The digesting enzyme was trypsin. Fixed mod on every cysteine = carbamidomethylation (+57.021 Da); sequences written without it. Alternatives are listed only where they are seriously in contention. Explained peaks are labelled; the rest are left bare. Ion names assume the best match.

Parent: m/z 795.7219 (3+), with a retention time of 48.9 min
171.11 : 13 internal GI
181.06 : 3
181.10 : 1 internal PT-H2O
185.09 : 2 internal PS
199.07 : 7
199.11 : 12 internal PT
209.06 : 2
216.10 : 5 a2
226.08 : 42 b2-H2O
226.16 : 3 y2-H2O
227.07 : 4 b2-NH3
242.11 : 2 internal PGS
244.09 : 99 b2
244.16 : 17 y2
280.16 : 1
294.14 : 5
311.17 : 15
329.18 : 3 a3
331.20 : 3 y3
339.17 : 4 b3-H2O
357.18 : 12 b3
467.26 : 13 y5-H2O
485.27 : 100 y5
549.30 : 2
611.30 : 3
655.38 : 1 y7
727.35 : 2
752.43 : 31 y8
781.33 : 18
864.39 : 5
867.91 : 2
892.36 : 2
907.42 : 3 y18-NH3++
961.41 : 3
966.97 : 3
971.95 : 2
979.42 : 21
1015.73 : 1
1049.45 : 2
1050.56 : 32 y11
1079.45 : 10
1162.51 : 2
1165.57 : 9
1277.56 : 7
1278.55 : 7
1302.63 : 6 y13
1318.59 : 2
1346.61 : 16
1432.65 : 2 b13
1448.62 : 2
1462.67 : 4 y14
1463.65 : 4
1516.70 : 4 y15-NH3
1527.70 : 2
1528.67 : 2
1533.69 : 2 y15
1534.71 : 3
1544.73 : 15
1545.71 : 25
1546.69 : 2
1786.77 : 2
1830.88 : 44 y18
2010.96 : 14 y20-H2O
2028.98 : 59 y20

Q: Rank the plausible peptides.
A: ENIPTPSLACHDPSNPGIPGSPK (0.99)

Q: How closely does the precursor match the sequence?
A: The calculated m/z is 795.7216, so the error is +0.3 ppm.